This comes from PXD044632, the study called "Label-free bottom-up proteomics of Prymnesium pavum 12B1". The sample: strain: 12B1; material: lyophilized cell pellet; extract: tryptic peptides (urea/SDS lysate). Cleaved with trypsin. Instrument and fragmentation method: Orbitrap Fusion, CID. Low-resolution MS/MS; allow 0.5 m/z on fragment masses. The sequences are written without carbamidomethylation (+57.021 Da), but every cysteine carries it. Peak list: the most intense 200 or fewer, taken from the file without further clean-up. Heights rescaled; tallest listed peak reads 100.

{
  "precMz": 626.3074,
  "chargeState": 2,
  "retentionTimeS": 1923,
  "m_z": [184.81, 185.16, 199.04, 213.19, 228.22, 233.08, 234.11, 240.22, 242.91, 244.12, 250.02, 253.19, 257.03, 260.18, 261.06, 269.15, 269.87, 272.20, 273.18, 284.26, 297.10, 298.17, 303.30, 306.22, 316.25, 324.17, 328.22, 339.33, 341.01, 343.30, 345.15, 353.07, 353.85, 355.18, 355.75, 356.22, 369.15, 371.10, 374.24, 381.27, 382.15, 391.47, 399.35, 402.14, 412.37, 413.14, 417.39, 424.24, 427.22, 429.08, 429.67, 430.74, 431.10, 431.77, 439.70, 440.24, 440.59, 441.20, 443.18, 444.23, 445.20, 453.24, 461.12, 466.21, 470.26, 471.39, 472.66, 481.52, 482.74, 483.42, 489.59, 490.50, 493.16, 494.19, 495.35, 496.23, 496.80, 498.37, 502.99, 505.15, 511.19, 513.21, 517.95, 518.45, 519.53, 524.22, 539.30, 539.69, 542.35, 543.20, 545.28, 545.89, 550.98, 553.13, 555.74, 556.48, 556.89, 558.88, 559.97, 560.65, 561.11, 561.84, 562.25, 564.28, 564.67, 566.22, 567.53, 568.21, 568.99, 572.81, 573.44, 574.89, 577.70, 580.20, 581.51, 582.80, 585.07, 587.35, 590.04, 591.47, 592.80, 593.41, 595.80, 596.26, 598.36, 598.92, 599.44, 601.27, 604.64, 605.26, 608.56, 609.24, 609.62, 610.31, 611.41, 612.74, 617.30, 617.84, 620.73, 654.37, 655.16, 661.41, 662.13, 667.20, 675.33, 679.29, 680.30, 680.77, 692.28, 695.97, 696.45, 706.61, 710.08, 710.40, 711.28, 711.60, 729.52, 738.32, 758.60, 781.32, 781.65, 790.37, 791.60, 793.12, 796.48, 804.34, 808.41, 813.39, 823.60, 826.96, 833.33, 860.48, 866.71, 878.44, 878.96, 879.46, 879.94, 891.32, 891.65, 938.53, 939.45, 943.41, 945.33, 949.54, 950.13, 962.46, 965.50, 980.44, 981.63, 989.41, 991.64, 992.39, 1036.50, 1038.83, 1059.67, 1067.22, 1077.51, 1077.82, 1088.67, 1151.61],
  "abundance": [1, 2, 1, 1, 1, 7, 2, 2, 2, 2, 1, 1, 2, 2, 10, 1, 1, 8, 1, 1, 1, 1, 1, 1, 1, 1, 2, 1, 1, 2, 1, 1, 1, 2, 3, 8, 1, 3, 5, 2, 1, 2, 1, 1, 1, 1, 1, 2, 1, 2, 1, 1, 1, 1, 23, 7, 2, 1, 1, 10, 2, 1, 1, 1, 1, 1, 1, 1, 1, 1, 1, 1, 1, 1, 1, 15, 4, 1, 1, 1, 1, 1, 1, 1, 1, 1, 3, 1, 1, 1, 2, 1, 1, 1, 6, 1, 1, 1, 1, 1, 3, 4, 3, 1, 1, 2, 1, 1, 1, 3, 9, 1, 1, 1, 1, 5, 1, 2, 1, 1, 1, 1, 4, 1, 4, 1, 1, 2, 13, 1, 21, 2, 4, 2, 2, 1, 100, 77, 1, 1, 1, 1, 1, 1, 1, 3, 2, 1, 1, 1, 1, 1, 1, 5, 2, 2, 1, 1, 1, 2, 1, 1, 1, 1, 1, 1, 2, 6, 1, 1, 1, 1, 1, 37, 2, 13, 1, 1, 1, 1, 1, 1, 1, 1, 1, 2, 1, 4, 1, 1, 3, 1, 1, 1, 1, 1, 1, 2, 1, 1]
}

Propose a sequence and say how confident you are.
EMLPAHETAPR
Assignment confidence: 0.99

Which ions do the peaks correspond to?
233.08 → a(2)
244.12 → b(2)-NH3
261.06 → b(2)
272.20 → y(2)
343.30 → y(3)
355.75 → y(6)(2+)
356.22 → b(3)-H2O
374.24 → b(3)
439.70 → y(8)(2+)
444.23 → y(4)
445.20 → y(4) 13C
496.23 → y(9)(2+)
561.84 → y(10)(2+)
573.44 → y(5)
617.30 → precursor-H2O(2+)
679.29 → b(6)
680.30 → b(6) 13C
710.40 → y(6)
711.28 → y(6) 13C
781.32 → y(7)
878.44 → y(8)
980.44 → b(9)
981.63 → b(9) 13C
991.64 → y(9)